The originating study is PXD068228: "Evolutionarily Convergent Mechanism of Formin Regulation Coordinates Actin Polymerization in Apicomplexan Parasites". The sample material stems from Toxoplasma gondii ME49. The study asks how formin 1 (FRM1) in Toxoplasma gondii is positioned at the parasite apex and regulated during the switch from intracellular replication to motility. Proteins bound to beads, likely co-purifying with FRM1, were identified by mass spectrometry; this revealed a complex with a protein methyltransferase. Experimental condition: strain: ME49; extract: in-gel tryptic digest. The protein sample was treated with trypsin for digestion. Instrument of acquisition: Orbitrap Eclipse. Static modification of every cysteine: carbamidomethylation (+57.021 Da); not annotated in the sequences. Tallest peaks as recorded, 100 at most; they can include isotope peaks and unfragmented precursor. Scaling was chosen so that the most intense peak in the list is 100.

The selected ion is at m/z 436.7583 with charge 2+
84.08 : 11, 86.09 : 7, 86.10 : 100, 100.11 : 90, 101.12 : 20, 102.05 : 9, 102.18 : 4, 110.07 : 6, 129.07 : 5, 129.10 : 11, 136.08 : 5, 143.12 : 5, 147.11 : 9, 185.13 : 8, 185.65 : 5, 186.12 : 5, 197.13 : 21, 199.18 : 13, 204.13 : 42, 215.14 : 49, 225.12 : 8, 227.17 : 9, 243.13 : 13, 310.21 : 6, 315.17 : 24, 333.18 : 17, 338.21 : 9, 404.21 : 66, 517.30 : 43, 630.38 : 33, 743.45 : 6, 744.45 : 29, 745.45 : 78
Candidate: ELLLAEGK
Certainty: firm
Also possible: none
PTMs: none | Matched intensity: 63% | Bond coverage: 6 of 7 | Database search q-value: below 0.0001 | From protein: Cwf21 protein (TGME49_282140, S8F6P8) | Location: 76-83 | Protein's organism: Toxoplasma gondii
Peak assignments:
84.08: K-17 immonium
86.10: L/I immonium
102.05: a1
129.10: y1-18
147.11: y1
185.13: internal LA
186.12: y2-18
199.18: internal LL-28
204.13: y2
215.14: a2
225.12: b2-18
227.17: internal LL
243.13: b2
315.17: y3-18
333.18: y3
338.21: b3-18
404.21: y4
517.30: y5
630.38: y6